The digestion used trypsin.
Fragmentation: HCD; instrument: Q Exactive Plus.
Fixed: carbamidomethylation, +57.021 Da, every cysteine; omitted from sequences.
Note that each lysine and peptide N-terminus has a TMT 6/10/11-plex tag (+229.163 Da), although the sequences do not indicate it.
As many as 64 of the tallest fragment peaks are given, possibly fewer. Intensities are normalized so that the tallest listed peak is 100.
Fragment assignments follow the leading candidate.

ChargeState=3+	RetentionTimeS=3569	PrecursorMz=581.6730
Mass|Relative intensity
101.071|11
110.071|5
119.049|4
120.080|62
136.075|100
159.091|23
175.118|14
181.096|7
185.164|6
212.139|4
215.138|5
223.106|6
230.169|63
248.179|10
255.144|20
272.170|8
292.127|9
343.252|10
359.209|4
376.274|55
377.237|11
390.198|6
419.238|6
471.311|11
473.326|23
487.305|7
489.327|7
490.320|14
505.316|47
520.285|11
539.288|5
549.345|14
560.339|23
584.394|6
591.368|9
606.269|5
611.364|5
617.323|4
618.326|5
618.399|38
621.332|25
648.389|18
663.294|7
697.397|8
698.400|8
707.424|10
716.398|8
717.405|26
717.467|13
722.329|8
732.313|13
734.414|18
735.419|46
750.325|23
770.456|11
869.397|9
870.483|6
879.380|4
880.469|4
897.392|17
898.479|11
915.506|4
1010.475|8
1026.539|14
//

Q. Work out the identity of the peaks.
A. Imm-Q at 101.071, Imm-F at 120.080, Imm-Y at 136.075, internal LT at 215.138, intact tag at 230.169, internal YQ at 292.127, y1 at 376.274, b1 at 377.237, y2-H2O at 487.305, b2 at 490.320, y2 at 505.316, b3 at 591.368, y3 at 618.399, b4 at 648.389, a5 at 707.424, b5-H2O at 717.405, y4 at 717.467, b5 at 735.419, a6 at 870.483, b6-H2O at 880.469, b6 at 898.479, b7 at 1026.539

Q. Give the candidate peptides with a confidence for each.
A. FLTGSYQVLEK
Conf.: 0.99

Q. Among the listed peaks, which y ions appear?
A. y1, y2, y3 and y4.